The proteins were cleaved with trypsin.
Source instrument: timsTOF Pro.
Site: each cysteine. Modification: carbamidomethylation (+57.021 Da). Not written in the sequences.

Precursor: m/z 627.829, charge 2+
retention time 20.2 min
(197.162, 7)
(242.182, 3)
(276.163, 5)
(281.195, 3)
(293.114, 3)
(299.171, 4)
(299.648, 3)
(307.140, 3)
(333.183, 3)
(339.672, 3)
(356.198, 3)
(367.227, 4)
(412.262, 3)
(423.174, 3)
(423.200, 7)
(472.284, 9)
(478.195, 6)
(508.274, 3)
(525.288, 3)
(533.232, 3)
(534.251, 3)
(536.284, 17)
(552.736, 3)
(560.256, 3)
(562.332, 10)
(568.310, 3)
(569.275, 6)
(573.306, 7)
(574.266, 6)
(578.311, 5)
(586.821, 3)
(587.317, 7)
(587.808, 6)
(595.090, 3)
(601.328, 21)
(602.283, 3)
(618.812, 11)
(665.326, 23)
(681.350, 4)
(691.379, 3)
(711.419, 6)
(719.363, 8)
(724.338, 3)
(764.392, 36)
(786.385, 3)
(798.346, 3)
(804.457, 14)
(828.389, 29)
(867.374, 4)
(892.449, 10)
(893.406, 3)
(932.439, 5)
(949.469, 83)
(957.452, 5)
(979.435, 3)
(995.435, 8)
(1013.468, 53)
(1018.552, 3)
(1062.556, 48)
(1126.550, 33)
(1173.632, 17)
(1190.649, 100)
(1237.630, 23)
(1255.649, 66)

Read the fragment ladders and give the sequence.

The precursor's neutral mass is 1253.643 Da, given m/z 627.829 and charge 2+.

y series, C-terminal end first, starting from the mass of water plus a proton (19.018):
y2 276.163: +257.145 = a gap that could be E + K, or R + T
y3 423.200: +147.037 = M(+15.99)
y4 536.284: +113.084 = L/I
y5 665.326: +129.042 = E
y6 828.389: +163.063 = Y
y8 1013.468: +185.079 = a gap that could be A + N, or G + Q
y9 1126.550: +113.082 = L/I
From the last y ion up to MH+: 128.10 = K

The b-ion series, read from the N-terminus, with a start of 1.007 (one proton):
b2 242.182: +241.175 = a gap that could be K + L/I
b? 719.363: +477.181 = a stretch of undetermined residues

Sequence with mass gaps: KL[185.079]YELM[Oxidation][257.145]. I and L are not distinguished.

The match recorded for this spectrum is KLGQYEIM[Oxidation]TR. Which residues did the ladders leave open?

The gap of 185.079 is GQ, calculated 185.080.
The gap of 257.145 is TR, calculated 257.149.
The whole peptide comes to 1253.644 Da, against 1253.643 measured.

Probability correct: 0.99
Matched peaks: 949.469 y8-CH4SO, 1013.468 y8, 1062.556 y9-CH4SO, 764.392 y6-CH4SO, 1126.550 y9, 828.389 y6, 665.326 y5, 601.328 y5-CH4SO, 536.284 y4, 618.812 p-H2O^2+, 892.449 y7-CH4SO, 472.284 y4-CH4SO, 719.363 b6, 423.200 y3, 573.306 b5-NH3, 276.163 y2, 299.171 int(LGQ), 281.195 b3-H2O, 534.251 int(QYEI), 242.182 b2